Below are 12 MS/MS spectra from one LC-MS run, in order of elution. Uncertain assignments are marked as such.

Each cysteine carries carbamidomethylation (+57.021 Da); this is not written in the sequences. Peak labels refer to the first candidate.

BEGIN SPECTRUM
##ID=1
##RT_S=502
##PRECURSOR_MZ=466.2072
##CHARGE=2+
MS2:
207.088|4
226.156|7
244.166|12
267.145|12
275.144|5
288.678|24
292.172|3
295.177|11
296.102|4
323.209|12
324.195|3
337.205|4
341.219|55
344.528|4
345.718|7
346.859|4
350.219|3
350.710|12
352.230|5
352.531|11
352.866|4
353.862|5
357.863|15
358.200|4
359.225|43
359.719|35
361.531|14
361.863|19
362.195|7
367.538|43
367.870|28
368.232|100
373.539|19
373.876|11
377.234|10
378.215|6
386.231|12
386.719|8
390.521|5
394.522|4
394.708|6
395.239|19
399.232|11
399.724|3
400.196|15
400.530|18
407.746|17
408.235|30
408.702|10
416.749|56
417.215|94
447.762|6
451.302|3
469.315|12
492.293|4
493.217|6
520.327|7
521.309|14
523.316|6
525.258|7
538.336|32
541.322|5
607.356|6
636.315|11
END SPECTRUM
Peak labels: 244.17 y2 | 341.22 y3 | 469.32 y4 | 636.32 y5 | 296.10 b2 | 226.16 y2-H2O | 323.21 y3-H2O | 324.20 y3-NH3 | 451.30 y4-H2O | 538.34 y5-H3PO4 | 493.22 b4-H3PO4 | 417.22 precursor-H3PO4^2
Rank 1: S(+79.97)KS(+79.97)KPPK
Confidence: likely, 70%
Alternatives: none in contention

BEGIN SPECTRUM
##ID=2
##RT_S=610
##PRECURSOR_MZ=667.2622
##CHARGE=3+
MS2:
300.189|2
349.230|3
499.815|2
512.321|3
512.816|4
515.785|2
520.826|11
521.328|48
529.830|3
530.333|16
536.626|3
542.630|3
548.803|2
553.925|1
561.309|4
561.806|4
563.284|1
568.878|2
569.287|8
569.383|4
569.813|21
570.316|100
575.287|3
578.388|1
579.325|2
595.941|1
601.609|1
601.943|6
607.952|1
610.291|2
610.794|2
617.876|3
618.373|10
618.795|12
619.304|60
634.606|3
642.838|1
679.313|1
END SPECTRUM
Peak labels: none made
Rank 1: no peptide assigned

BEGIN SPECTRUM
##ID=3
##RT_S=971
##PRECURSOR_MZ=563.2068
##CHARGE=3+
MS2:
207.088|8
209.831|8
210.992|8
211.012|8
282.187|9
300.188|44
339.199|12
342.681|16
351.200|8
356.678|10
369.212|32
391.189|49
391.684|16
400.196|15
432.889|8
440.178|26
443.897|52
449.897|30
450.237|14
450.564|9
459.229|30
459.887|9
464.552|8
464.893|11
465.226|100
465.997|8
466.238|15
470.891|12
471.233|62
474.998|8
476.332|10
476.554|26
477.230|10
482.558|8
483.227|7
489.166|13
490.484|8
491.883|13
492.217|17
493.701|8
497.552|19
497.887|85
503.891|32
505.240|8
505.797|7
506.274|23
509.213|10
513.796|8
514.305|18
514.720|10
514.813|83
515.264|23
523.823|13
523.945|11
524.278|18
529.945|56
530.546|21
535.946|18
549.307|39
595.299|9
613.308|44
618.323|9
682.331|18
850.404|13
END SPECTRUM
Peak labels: none made
Rank 1: no confident match

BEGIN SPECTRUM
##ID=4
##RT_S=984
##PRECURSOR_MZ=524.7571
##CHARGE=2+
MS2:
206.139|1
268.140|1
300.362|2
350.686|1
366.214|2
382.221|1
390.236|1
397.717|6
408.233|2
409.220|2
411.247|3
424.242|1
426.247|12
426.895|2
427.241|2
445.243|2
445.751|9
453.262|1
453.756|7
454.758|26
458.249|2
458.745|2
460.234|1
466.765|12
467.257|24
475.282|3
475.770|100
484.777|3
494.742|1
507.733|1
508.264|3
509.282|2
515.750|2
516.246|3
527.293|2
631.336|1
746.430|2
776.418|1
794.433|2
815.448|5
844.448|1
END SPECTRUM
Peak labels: 426.25 y4 | 460.23 y7^2 | 408.23 y4-H2O | 409.22 y4-NH3 | 509.28 y5-H3PO4 | 411.25 y7-H3PO4^2 | 268.14 b2-H2O | 424.24 b3-H2O | 776.42 b7-H3PO4 | 475.77 precursor-H3PO4^2 | 515.75 precursor-H2O^2 | 516.25 precursor-NH3^2
Rank 1: ERRT(+79.97)PPGR
Confidence: probable, 90%
Alternatives: none in contention
Molecular formula: C39H70N17O15P | Explained intensity: 51% | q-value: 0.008 | Protein: Peptidyl-prolyl cis-trans isomerase G (PPIG, Q13427) | Taxon: Homo sapiens | Residues the ladder does not order: R2-T4, P5-R8

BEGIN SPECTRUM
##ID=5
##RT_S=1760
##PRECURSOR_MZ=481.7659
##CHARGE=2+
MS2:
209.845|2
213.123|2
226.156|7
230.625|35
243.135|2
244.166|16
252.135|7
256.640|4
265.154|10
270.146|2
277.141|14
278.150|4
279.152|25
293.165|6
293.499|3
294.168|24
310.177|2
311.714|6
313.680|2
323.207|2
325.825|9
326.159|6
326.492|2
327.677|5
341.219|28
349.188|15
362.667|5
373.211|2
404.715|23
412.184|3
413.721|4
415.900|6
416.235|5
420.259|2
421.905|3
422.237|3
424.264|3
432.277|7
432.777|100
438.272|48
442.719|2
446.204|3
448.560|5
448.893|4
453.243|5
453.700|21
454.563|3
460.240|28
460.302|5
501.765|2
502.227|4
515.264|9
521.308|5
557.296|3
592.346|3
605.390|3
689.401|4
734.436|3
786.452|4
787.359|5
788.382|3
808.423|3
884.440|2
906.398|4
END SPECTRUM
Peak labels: none made
Rank 1: unidentified

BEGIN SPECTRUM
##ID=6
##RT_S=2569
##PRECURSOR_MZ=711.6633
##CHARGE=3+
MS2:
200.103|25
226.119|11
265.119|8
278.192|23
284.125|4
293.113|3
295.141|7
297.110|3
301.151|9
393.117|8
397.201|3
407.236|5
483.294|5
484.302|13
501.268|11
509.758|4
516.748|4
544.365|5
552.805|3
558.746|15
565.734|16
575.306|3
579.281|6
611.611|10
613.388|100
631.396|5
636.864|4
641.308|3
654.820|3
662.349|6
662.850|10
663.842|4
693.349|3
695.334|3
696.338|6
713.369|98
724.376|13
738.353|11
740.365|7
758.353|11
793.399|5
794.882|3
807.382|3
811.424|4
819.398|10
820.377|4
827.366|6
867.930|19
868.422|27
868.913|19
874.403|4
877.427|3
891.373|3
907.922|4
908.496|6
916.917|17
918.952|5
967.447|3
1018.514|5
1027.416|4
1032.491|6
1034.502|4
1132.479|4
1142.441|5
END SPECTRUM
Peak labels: 501.27 y4 | 758.35 y6 | 916.92 y17^2 | 611.61 y17^3 | 967.45 y18^2 | 200.10 b2 | 301.15 b3 | 827.37 y7-H3PO4 | 819.40 y16-H3PO4^2 | 867.93 y17-H3PO4^2 | 284.13 b3-NH3
Rank 1: AQTPPGPSLSGSKS(+79.97)PCPQEK
Confidence: likely, 75%
Alternatives: AQTPPGPSLSGS(+79.97)KSPCPQEK, unlikely, 5%
Protein: Serine/arginine repetitive matrix protein 2 (SRRM2, Q9UQ35) | Taxon: Homo sapiens

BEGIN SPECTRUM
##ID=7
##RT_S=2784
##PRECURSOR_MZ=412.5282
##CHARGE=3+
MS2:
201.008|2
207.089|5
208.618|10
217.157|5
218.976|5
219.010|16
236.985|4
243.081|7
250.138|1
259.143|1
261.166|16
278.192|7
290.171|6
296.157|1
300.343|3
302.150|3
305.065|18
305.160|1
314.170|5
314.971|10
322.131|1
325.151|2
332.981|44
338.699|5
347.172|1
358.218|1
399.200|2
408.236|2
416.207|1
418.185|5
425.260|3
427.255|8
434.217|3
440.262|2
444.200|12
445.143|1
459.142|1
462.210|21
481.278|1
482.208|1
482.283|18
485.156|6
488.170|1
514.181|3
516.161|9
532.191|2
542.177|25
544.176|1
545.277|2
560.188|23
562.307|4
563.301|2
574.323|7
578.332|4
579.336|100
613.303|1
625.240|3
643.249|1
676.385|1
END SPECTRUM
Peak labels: none made
Rank 1: not identified

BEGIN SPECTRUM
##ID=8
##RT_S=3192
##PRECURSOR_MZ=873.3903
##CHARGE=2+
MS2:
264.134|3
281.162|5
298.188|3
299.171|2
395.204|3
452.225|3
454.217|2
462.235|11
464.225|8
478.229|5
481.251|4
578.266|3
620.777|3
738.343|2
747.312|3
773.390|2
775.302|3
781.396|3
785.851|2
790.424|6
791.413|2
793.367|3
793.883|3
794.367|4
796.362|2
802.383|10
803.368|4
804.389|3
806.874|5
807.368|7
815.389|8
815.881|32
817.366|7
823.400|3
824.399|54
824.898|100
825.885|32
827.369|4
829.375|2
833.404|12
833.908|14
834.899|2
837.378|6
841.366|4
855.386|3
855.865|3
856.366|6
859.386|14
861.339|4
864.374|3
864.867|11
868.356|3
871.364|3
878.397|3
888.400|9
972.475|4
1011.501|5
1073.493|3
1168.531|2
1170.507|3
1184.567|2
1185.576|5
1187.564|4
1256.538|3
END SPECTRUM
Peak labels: none made
Rank 1: no reliable match

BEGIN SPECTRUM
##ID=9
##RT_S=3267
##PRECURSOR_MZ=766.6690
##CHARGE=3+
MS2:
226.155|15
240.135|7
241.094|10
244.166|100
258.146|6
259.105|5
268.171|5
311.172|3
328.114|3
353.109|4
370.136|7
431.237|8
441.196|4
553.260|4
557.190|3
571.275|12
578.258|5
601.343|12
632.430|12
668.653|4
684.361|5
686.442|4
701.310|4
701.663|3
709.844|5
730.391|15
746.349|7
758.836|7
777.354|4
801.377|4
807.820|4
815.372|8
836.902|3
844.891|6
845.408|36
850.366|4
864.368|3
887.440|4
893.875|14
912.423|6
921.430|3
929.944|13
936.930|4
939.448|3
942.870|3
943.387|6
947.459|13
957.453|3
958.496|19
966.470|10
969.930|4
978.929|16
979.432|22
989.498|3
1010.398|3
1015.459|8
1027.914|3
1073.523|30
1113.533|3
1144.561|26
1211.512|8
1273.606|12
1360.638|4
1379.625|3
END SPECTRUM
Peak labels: none made
Rank 1: unassigned

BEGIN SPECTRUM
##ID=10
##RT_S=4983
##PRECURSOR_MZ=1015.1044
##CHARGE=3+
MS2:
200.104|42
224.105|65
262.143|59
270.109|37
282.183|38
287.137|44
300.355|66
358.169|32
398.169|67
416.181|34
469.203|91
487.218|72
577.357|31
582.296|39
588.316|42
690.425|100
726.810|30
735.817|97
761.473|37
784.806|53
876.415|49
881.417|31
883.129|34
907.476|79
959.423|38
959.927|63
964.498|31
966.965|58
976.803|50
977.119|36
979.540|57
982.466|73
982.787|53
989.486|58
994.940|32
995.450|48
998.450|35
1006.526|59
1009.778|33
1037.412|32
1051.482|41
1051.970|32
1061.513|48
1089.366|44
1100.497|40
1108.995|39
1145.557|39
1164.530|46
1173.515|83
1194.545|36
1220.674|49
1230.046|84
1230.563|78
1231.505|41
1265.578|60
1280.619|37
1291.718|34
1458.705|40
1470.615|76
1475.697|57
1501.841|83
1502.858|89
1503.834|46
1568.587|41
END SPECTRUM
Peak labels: 262.14 y2 | 1568.59 y14 | 784.81 y14^2 | 416.18 b4 | 487.22 b5 | 1475.70 b14 | 1037.41 y9-H3PO4 | 1231.51 y11-H3PO4 | 1470.62 y14-H3PO4 | 735.82 y14-H3PO4^2 | 959.42 y18-H3PO4^2 | 994.94 y19-H3PO4^2 | 1051.48 y20-H3PO4^2 | 1109.00 y21-H3PO4^2 | 1173.52 y22-H3PO4^2 | 1230.05 y23-H3PO4^2 | 1265.58 y24-H3PO4^2 | 270.11 b3-H2O | 398.17 b4-H2O | 469.20 b5-H2O | 582.30 b6-H2O | 1458.71 b14-NH3 | 1061.51 b21-NH3^2 | 982.47 precursor-H3PO4^3 | 200.10 int. AAG | 287.14 int. SAQ | 959.93 y18-H3PO4^2 13C | 995.45 y19-H3PO4^2 13C
Rank 1: ESAQAIEDLAGFKDPAAGHTEES(+79.97)MTDDK
Confidence: possible, 60%
Alternatives: ESAQAIEDLAGFKDPAAGHT(+79.97)EESMTDDK, unlikely, 20%; ESAQAIEDLAGFKDPAAGHTEESMT(+79.97)DDK, unlikely, 10%
Protein: Proliferation marker protein Ki-67 (MKI67, P46013) | Taxon: Homo sapiens

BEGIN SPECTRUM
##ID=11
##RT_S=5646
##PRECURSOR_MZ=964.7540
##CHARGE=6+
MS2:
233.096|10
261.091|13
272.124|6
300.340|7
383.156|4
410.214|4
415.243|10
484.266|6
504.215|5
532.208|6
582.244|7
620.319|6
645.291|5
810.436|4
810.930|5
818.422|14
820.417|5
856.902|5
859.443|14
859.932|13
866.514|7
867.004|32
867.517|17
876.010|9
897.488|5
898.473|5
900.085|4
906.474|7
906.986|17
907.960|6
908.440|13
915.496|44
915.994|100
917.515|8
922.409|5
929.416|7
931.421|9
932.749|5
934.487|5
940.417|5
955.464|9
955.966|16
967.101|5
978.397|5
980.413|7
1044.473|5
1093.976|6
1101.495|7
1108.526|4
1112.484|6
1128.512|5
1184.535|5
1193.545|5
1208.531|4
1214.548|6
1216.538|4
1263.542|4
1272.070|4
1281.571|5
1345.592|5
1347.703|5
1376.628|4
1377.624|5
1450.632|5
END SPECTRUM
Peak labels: none made
Rank 1: none found

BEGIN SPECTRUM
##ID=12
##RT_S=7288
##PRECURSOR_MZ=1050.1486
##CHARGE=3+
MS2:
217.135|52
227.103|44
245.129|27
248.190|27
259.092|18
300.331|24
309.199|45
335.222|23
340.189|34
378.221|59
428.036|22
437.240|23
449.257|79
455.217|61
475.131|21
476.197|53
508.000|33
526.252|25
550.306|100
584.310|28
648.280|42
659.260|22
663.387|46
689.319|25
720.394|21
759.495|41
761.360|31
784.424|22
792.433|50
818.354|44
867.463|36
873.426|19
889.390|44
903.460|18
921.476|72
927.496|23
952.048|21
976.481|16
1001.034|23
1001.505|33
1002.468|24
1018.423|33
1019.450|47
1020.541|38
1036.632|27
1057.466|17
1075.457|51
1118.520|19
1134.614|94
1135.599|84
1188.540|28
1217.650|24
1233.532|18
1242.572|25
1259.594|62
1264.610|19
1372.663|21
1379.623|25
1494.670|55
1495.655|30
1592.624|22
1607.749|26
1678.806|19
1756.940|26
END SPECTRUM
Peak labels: none made
Rank 1: none found

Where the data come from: The sample was taken from Homo sapiens. The sample: strain: Jurkat (CD22BBz CAR clone) co-incubated with NALM6; material: cells; time: 15 min co-incubation; extract: phosphopeptides (TiO2 and Fe-NTA enrichment); fraction: high pH fraction 11. Proteins were proteolysed with trypsin. The instrument in this experiment was Q Exactive HF-X; ions were fragmented by HCD.